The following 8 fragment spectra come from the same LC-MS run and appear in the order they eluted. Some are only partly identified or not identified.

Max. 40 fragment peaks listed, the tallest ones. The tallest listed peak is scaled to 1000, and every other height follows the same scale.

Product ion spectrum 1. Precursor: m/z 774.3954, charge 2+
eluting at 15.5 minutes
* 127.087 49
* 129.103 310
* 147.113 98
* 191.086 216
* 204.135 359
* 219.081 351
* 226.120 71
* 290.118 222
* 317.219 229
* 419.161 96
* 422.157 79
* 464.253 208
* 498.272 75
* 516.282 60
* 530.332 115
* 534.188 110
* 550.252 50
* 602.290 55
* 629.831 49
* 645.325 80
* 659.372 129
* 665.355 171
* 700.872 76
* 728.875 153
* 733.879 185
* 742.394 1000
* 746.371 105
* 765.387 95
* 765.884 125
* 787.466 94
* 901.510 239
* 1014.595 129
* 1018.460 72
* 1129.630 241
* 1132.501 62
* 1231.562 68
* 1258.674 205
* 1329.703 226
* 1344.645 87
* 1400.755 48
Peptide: M(+15.99)AAEDLNKEGGVLGK
How sure: 0.99
Modifications: oxidation on M1
Assignments:
147.113 → y1
204.135 → y2
317.219 → y3
530.332 → y6
659.372 → y7
787.466 → y8
901.510 → y9
1014.595 → y10
1129.630 → y11
1258.674 → y12
629.831 → y12 2+
1329.703 → y13
665.355 → y13 2+
1400.755 → y14
700.872 → y14 2+
219.081 → b2
290.118 → b3
419.161 → b4
534.188 → b5
1018.460 → b9
1132.501 → b11
1231.562 → b12
1344.645 → b13
129.103 → y1-H2O
226.120 → b3-CH4SO
191.086 → a2
742.394 → p-CH4SO 2+
765.387 → p-H2O 2+
765.884 → p-NH3 2+

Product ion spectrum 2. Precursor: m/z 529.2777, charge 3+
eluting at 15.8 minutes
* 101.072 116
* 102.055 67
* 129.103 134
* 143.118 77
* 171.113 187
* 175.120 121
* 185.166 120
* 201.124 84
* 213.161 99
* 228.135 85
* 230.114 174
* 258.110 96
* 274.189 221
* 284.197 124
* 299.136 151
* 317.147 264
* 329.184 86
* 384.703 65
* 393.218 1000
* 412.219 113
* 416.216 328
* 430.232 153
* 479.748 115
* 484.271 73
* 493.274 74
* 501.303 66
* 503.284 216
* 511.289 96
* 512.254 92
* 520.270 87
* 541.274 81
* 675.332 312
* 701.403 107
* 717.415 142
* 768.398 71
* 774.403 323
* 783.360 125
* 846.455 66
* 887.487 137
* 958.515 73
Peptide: QIANNAGAEGSVVVEK
How sure: 0.60
Assignments:
717.415 → y7
846.455 → y8
541.274 → b5
129.103 → y1-H2O
101.072 → a1
102.055 → imm E

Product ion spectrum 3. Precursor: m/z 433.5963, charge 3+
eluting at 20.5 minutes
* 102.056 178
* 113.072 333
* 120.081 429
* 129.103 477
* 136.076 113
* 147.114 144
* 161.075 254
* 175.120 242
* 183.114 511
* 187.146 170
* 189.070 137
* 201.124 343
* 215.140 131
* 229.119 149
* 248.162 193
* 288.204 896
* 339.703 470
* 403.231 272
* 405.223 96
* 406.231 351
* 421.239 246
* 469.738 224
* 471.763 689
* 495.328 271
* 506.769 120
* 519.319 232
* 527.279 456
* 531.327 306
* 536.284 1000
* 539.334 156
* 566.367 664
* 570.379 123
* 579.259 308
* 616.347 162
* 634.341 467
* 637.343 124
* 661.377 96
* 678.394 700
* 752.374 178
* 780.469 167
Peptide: KPVGLAVDLGTTK
How sure: 0.99
Modifications: none
Assignments:
147.114 → y1
248.162 → y2
406.231 → y4
519.319 → y5
634.341 → y6
495.328 → b5
566.367 → b6
780.469 → b8
129.103 → y1-H2O
183.114 → b4-NH3 2+

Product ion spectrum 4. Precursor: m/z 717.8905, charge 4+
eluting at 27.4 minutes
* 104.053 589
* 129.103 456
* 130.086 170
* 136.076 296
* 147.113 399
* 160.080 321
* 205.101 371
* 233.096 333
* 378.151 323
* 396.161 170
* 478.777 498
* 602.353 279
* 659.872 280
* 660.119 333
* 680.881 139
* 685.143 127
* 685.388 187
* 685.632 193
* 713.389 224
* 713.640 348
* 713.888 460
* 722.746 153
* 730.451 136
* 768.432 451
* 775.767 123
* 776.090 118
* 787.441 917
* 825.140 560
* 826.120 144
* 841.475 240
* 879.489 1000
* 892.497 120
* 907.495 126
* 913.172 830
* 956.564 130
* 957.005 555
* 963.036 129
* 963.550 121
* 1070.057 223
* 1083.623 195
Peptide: MTYIGHGGKEIVERVLEPEKAAEAIK
How sure: 0.90
Modifications: none
Assignments:
147.113 → y1
602.353 → y6
730.451 → y7
478.777 → y9 2+
841.475 → y15 2+
1083.623 → y20 2+
722.746 → y20 3+
768.432 → y21 3+
787.441 → y22 3+
825.140 → y23 3+
879.489 → y24 3+
659.872 → y24 4+
913.172 → y25 3+
233.096 → b2
396.161 → b3
957.005 → b17 2+
1070.057 → b19 2+
129.103 → y1-H2O
130.086 → y1-NH3
378.151 → b3-H2O
205.101 → a2
713.389 → p-H2O 4+
713.640 → p-NH3 4+
104.053 → imm M
136.076 → imm Y
660.119 → y24 4+ 13C
713.888 → p-NH3 4+ 13C

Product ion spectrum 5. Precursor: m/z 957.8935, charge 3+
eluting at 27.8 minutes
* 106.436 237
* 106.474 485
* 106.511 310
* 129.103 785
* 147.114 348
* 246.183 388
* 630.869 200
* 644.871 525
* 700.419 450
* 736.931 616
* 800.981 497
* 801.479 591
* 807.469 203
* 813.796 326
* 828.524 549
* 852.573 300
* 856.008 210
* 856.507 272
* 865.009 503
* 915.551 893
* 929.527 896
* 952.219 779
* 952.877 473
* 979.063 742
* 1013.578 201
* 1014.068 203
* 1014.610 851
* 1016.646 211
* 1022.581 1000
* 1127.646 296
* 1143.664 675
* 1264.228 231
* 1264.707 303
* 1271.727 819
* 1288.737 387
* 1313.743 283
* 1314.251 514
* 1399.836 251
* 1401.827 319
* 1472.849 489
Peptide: IRKIEVIYSGELAKQEVSPITTAVVK
How sure: 0.99
Modifications: none
Assignments:
147.114 → y1
246.183 → y2
828.524 → y8
915.551 → y9
1014.610 → y10
1143.664 → y11
1271.727 → y12
1399.836 → y13
700.419 → y13 2+
852.573 → b7
1288.737 → b11
644.871 → b11 2+
1401.827 → b12
1472.849 → b13
736.931 → b13 2+
800.981 → b14 2+
865.009 → b15 2+
929.527 → b16 2+
979.063 → b17 2+
1022.581 → b18 2+
1127.646 → b20 2+
1264.228 → b23 2+
1313.743 → b24 2+
129.103 → y1-H2O
856.008 → b15-H2O 2+
856.507 → b15-NH3 2+
1013.578 → b18-H2O 2+
1014.068 → b18-NH3 2+
952.219 → p-NH3 3+
801.479 → b14 2+ 13C
1314.251 → b24 2+ 13C

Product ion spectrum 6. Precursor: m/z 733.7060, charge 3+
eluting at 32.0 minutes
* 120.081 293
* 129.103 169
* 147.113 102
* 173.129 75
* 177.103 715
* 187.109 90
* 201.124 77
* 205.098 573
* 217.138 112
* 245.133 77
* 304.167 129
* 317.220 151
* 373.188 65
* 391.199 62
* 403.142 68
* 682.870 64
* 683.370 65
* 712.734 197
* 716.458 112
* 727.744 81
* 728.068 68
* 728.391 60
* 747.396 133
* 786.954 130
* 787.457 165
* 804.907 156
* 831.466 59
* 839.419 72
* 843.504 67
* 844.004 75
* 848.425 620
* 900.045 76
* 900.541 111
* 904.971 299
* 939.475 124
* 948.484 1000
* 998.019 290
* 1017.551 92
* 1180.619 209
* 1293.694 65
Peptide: GFVSLSDEAIYWDRKDGIK
How sure: 0.90
Modifications: none
Assignments:
147.113 → y1
317.220 → y3
831.466 → y7
1017.551 → y8
1180.619 → y9
1293.694 → y10
682.870 → y11 2+
747.396 → y12 2+
804.907 → y13 2+
848.425 → y14 2+
904.971 → y15 2+
948.484 → y16 2+
998.019 → y17 2+
205.098 → b2
304.167 → b3
391.199 → b4
129.103 → y1-H2O
839.419 → y14-H2O 2+
939.475 → y16-H2O 2+
373.188 → b4-H2O
177.103 → a2
173.129 → internal-SL-CO
187.109 → internal-VS
201.124 → internal-SL
120.081 → imm F
683.370 → y11 2+ 13C

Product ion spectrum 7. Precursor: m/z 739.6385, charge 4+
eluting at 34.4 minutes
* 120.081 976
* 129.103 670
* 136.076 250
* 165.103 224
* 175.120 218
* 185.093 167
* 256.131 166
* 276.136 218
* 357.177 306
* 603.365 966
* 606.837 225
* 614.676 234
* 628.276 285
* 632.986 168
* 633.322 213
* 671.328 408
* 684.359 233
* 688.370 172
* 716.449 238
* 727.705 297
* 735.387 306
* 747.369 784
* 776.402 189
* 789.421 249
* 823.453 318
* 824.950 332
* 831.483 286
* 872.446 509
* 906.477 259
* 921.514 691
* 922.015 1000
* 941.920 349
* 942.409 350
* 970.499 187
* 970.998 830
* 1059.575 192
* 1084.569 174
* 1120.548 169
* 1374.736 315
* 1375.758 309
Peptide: ERAKDELEIKPFTSHDDLDIPAFLR
How sure: 0.90
Modifications: none
Assignments:
175.120 → y1
603.365 → y5
716.449 → y6
831.483 → y7
1059.575 → y9
872.446 → y15 2+
1084.569 → b9
606.837 → b10 2+
632.986 → b16 3+
671.328 → b17 3+
1120.548 → b19 2+
747.369 → b19 3+
735.387 → p-NH3 4+
120.081 → imm F
633.322 → b16 3+ 13C

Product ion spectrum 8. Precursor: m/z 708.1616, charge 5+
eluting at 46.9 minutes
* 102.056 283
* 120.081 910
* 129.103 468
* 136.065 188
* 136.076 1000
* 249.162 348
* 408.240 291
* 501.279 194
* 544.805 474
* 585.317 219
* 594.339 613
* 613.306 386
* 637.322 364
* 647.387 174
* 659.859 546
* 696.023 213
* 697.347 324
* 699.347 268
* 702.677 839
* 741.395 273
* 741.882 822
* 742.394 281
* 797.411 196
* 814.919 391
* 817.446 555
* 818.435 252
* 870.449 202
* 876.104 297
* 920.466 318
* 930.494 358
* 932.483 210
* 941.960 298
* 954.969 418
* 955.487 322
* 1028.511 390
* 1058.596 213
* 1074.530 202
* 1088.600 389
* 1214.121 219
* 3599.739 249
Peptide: GFKEILEGKHDDLPEEAFYMVGTIDDAVAKAK
How sure: 0.90
Modifications: none
Assignments:
1088.600 → y11
544.805 → y11 2+
594.339 → y12 2+
659.859 → y13 2+
741.395 → y14 2+
814.919 → y15 2+
817.446 → b7
741.882 → b13 2+
613.306 → b16 3+
954.969 → b17 2+
1028.511 → b18 2+
129.103 → y1-H2O
102.056 → imm E
120.081 → imm F
136.076 → imm Y

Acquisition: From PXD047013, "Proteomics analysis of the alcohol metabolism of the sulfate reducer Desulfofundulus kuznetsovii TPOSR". Taxon: Desulfofundulus sp. TPOSR. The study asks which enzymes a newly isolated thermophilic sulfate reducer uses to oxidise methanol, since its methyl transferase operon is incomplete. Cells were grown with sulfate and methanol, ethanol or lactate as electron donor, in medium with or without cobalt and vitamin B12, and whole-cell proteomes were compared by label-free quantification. Sample conditions: strain: TPOSR (DSM 110707); genome: GCF_011393055.1; material: cells; treatment: lactate (20 mM) as electron donor; time: mid-exponential phase. Proteins were subjected to digestion with trypsin. The instrument in this experiment was Orbitrap Exploris 480; ions were fragmented by HCD.